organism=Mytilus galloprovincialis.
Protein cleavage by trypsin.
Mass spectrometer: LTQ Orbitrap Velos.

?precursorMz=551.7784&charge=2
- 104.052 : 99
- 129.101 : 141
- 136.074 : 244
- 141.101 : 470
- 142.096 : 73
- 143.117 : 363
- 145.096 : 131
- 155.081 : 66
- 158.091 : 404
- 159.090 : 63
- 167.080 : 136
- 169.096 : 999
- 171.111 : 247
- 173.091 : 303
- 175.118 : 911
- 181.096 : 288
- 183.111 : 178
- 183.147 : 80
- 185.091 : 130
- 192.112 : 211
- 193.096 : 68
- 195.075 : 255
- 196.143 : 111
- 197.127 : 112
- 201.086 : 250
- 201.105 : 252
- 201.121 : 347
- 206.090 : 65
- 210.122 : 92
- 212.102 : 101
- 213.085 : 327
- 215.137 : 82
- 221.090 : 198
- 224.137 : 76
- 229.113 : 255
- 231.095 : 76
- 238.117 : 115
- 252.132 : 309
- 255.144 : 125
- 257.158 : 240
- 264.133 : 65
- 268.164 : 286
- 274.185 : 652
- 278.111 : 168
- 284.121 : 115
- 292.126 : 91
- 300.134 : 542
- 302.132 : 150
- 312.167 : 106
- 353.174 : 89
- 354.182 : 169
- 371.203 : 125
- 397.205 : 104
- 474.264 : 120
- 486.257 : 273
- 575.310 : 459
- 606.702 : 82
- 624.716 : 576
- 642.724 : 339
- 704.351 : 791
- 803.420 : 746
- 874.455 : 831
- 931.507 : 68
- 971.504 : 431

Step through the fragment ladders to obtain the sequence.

The 2+ precursor at m/z 551.7784 corresponds to a neutral mass of 1101.542 Da.

y series, C-terminal residue first, counted from water plus a proton (19.018):
y1 175.118: +156.100 = R
y2 274.185: +99.067 = V
y4 474.264: +200.079 = perhaps A + E (order unknown)
y5 575.310: +101.046 = T
y6 704.351: +129.041 = E
y7 803.420: +99.069 = V
y8 874.455: +71.035 = A
y9 971.504: +97.049 = P
Last y -> MH+ (whole peptide): 131.05 = M

The steps fix MPAVET<200.079>VR, where a mass stands for residues that they leave open.

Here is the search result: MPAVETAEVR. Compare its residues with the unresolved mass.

Gap 200.079 -> AE (200.080)
The whole peptide comes to 1101.549 Da, against 1101.542 measured.

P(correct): 99%
Marked peaks: 104.052 immonium M, 141.101 int. PA-CO, 143.117 int. AV-CO, 145.096 int. TA-CO, 155.081 int. TA-H2O, 158.091 y1-NH3, 169.096 int. PA, 171.111 int. AV, 173.091 int. TA, 175.118 y1, 201.086 int. AE, 201.105 a2, 213.085 int. ET-H2O, 231.095 int. ET, 257.158 y2-NH3, 268.164 int. PAV, 274.185 y2, 284.121 int. ETA-H2O, 300.134 b3, 302.132 int. ETA, 397.205 int. PAVE, 474.264 y4, 486.257 y9^2+, 575.310 y5, 704.351 y6, 803.420 y7, 874.455 y8, 971.504 y9